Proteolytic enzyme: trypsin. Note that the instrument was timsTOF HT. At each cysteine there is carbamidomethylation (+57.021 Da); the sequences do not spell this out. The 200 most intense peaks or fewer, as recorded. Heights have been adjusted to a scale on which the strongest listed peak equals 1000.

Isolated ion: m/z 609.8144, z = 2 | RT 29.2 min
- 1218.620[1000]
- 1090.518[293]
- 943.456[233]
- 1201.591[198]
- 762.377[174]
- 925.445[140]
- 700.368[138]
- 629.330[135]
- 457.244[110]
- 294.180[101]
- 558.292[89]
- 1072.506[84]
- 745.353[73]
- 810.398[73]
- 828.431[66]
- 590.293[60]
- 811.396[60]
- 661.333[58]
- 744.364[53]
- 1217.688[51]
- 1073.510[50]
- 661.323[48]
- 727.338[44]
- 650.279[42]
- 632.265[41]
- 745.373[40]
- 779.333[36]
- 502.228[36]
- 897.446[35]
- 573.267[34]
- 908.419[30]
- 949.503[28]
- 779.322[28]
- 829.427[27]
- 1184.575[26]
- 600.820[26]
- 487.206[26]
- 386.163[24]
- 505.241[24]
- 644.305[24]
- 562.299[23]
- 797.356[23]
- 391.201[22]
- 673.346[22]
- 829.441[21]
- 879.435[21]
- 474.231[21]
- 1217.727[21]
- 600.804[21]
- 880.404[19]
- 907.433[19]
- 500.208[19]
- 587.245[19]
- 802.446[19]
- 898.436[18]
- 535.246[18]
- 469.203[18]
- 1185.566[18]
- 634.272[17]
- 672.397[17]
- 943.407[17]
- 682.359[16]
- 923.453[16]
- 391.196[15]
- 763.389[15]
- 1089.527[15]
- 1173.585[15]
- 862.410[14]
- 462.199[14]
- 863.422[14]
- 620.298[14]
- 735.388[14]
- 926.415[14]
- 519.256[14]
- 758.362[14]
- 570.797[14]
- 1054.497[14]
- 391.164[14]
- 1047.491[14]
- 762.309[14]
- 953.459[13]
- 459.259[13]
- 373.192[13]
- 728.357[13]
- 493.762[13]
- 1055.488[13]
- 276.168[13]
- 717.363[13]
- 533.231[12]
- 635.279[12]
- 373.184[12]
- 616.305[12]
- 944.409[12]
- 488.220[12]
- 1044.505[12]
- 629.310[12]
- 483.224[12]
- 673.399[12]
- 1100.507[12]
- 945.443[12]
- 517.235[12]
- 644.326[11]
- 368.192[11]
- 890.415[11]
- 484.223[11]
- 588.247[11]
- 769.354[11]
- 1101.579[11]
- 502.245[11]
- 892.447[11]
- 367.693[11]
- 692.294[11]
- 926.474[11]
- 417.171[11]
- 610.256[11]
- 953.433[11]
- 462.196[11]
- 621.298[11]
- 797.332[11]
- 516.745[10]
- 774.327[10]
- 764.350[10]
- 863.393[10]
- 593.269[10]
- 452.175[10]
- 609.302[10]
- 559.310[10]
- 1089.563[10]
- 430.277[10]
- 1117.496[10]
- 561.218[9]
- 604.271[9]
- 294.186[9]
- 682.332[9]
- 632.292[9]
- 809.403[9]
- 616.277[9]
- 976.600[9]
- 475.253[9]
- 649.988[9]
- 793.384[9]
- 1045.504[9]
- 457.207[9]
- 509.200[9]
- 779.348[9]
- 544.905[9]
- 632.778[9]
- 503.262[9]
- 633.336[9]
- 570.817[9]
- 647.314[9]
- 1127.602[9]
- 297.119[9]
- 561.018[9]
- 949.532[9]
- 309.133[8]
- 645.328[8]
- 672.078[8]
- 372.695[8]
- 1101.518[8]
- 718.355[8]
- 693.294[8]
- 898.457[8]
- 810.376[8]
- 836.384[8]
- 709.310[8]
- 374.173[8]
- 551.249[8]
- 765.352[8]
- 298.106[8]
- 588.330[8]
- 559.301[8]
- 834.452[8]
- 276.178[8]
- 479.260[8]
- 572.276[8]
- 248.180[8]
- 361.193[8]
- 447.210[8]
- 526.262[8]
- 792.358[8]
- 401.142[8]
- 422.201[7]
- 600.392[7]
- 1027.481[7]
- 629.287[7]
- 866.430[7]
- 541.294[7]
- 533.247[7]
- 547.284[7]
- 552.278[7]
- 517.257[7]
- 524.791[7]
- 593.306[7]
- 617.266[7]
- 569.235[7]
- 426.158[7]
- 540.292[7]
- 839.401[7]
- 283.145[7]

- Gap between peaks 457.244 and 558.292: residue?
  For a gap of 101.048, the match is threonine (T), with residue mass 101.048.

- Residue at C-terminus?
  K, lysine.

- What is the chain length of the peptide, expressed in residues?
  It has 10 residues.

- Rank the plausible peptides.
  1. KFDQAATYFK (secure)

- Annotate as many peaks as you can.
  248.180 a2; 276.168 b2; 294.180 y2; 373.184 b3-H2O; 374.173 b3-NH3; 391.196 b3; 457.244 y3; 462.199 int(FDQA); 483.224 int(ATYF); 502.228 b4-NH3; 519.256 b4; 558.292 y4; 562.299 a5; 572.276 b5-H2O; 573.267 b5-NH3; 590.293 b5; 600.804 p-H2O²⁺; 629.330 y5; 633.336 a6; 644.305 b6-NH3; 661.333 b6; 682.359 y6-H2O; 700.368 y6; 744.364 b7-H2O; 745.353 b7-NH3; 745.373 b7-H2O+i; 762.377 b7; 828.431 y7; 829.427 y7+i; 829.441 y7+i; 897.446 a8; 898.457 a8+i; 907.433 b8-H2O; 908.419 b8-NH3; 925.445 b8; 926.415 y8-NH3; 943.456 y8; 1054.497 b9-H2O; 1072.506 b9; 1073.510 b9+i; 1090.518 y9; 1218.620 p